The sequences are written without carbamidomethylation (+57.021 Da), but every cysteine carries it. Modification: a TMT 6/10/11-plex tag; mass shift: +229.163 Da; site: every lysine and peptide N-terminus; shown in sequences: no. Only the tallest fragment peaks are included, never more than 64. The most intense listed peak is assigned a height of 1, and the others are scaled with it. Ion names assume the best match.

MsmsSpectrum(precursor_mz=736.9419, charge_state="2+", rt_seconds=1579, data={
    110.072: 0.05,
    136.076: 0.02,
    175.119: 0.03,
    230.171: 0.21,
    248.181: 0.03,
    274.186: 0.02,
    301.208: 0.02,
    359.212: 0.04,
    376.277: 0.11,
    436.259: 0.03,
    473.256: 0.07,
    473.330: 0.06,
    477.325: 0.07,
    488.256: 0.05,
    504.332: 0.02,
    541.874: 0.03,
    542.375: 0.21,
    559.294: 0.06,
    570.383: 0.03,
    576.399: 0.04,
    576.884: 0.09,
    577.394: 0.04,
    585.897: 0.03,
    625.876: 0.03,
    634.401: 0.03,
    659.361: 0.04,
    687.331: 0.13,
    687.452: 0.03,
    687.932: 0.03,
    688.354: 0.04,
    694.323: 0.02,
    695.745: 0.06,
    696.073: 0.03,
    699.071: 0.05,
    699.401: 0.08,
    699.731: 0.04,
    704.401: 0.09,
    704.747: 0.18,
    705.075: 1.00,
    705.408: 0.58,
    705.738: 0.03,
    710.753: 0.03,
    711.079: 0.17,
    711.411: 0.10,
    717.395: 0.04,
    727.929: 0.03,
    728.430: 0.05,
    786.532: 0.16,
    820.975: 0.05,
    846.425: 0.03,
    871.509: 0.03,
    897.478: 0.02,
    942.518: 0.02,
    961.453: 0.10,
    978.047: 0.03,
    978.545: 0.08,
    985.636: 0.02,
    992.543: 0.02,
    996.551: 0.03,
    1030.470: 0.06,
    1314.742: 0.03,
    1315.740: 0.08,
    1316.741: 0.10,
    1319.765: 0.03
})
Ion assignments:
376.277	y1 +K
477.325	y2 +T
576.399	y3 +V
786.532	y5 +PI
985.636	y7 +AQ
359.212	b1 +E
488.256	b2 +E
559.294	b3 +A
897.478	b6 +QPI
996.551	b7 +V
978.545	b7-H2O
727.929	precursor-H2O²⁺
728.430	precursor-NH3²⁺
230.171	tag ion
Likeliest peptide: EEAQPIVTK
Confidence: 99%
Modified residues: only the fixed ones | Precursor error: +2.8 ppm | Share of listed intensity explained: 19% | Backbone bonds with an ion: 7 of 8 | Measured neutral mass: 1471.869 Da | Stretches of unproven order: P5-I6

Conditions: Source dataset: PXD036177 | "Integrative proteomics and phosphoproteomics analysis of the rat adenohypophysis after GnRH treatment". Sample: Rattus norvegicus. The sample: material: adenohypophysis; multiplexed conditions: negative control and GnRH (gonadorelin) treated. Protease: trypsin. Fragmentation: HCD; instrument: Q Exactive HF.